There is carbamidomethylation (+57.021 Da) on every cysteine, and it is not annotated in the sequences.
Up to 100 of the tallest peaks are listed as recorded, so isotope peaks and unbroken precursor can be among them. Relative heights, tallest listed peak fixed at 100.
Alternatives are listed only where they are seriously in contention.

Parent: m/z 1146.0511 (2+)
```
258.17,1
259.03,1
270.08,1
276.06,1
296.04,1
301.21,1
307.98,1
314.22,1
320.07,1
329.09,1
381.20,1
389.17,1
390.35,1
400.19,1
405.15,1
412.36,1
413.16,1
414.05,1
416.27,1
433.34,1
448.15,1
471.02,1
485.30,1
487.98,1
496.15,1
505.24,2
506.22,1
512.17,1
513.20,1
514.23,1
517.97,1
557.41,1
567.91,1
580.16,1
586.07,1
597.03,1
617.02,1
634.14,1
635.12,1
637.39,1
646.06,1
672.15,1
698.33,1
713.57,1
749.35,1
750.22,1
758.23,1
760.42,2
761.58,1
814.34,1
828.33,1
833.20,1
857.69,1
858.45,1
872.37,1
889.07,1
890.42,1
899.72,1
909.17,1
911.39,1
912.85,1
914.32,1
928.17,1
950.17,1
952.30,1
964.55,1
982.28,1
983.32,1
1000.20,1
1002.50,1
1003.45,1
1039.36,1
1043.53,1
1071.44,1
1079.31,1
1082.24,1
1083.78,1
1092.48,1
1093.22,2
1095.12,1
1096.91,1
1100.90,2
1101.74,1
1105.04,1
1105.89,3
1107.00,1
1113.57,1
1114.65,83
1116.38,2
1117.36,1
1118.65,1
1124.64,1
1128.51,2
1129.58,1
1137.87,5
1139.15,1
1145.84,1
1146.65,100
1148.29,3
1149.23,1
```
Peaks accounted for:
| m/z | ion |
|---|---|
| 760.42 | y6 |
| 1137.87 | prec-NH3²⁺ |
| 761.58 | y6 isotope |
Shortlist:
#1 AAGEM(+15.99)TAEQLRDIENQEITR (uncertain)
Observed mass: 2290.088 Da

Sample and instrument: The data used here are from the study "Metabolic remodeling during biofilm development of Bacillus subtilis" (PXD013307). Sample organism: Bacillus subtilis subsp. subtilis NCIB 3610 = ATCC 6051 = DSM 10. The sample: strain: NCIB 3610; material: pellicle biofilm cells; time: 28 h. The peptides come from proteins digested with trypsin. The fragmentation method was HCD. MS2 resolution: low (0.5 m/z tolerance).